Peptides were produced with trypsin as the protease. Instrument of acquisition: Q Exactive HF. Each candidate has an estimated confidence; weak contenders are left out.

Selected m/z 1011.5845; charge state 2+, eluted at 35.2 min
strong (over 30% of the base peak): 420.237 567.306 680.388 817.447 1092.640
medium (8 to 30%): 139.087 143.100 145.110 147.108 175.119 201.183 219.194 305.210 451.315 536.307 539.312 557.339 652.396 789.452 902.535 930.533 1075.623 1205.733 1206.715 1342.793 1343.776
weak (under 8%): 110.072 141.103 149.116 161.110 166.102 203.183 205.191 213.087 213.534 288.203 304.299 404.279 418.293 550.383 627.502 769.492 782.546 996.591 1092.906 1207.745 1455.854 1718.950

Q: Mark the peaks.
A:
| m/z | ion |
|---|---|
| 175.119 | y1 |
| 288.203 | y2 |
| 557.339 | y5 |
| 769.492 | y7 |
| 1092.640 | y10 |
| 1205.733 | y11 |
| 1342.793 | y12 |
| 1455.854 | y13 |
| 420.237 | b1 |
| 567.306 | b2 |
| 680.388 | b3 |
| 817.447 | b4 |
| 930.533 | b5 |
| 1075.623 | y10-17 |
| 539.312 | a2 |
| 652.396 | a3 |
| 789.452 | a4 |
| 902.535 | a5 |
| 536.307 | internal PPEIV |
| 110.072 | imm. H |
| 305.210 | tag ion |

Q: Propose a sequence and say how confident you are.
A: (itraq8)-DFLHLPPEIVPATLR
Confidence: secure

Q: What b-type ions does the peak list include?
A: b1, b2, b3, b4 and b5.